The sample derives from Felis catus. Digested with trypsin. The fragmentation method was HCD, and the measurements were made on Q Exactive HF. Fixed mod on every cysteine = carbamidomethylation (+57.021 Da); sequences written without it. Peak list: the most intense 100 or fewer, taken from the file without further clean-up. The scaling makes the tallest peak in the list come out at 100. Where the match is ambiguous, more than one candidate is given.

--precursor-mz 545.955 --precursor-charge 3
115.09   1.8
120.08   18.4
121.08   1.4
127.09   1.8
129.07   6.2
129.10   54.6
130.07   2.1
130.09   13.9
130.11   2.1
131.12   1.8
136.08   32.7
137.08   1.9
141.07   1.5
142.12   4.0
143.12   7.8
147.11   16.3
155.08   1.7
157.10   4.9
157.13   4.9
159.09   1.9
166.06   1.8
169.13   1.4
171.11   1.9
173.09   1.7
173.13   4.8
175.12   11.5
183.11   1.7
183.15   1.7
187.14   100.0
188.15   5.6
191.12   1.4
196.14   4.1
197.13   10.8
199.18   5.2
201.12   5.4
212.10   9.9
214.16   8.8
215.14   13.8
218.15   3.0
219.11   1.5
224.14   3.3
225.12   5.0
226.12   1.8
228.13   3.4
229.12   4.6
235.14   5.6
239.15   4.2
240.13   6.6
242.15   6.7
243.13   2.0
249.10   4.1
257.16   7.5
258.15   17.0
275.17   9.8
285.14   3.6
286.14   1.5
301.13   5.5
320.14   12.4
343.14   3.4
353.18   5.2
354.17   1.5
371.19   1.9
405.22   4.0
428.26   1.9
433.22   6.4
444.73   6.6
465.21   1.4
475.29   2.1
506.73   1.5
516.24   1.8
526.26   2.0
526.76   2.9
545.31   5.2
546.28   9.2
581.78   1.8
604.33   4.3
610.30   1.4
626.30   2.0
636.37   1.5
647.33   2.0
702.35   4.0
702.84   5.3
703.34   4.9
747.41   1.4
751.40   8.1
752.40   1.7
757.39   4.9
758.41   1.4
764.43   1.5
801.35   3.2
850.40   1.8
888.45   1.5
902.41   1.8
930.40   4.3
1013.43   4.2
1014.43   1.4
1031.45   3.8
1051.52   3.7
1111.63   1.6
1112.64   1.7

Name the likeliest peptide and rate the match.
TLQLEYHFETVQK (prob. 0.99)

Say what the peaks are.
120.08 = imm. F, 121.08 = imm. F 13C, 129.10 = y1-H2O+, 130.09 = y1-NH3+, 130.11 = y1-H2O+ 13C, 136.08 = imm. Y, 137.08 = imm. Y 13C, 147.11 = y1+, 173.13 = int. TV-CO, 183.11 = int. TV-H2O, 187.14 = a2+, 188.15 = a2+ 13C, 197.13 = b2-H2O+, 201.12 = int. TV, 214.16 = int. LQ-CO, 215.14 = b2+, 225.12 = int. LE-H2O, 228.13 = int. VQ, 242.15 = int. LQ, 243.13 = int. LE, 257.16 = y2-H2O+, 258.15 = y2-NH3+, 275.17 = y2+, 285.14 = int. HF, 286.14 = int. HF 13C, 301.13 = int. YH, 353.18 = int. QLE-H2O, 371.19 = int. QLE, 444.73 = y7++, 475.29 = y4+, 526.26 = y8++, 581.78 = y9-H2O++, 604.33 = y5+, 647.33 = y10++, 702.35 = y11-H2O++, 702.84 = y11-NH3++, 703.34 = y11-NH3++ 13C, 751.40 = y6+, 752.40 = y6+ 13C, 888.45 = y7+, 1051.52 = y8+